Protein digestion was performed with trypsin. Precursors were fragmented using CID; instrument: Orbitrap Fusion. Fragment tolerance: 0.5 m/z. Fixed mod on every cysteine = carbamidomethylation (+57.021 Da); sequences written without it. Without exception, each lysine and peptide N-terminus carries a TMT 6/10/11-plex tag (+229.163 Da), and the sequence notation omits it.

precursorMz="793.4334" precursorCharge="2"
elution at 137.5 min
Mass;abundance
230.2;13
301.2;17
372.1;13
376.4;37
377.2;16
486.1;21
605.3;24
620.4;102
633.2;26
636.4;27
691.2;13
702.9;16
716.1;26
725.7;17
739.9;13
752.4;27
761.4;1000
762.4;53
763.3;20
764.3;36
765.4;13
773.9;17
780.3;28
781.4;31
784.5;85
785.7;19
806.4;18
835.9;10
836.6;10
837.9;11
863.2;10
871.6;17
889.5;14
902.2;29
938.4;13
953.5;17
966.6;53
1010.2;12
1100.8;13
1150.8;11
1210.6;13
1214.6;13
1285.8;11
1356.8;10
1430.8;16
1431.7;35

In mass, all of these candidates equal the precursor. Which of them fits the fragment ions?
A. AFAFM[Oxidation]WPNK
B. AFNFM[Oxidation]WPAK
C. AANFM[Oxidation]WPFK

C

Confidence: very strong, 99%
Fragment annotation: 376.4 y1, 486.1 b3, 605.3 a4, 620.4 y3, 633.2 b4, 752.4 a5, 780.3 b5, 784.5 p-H2O++, 966.6 b6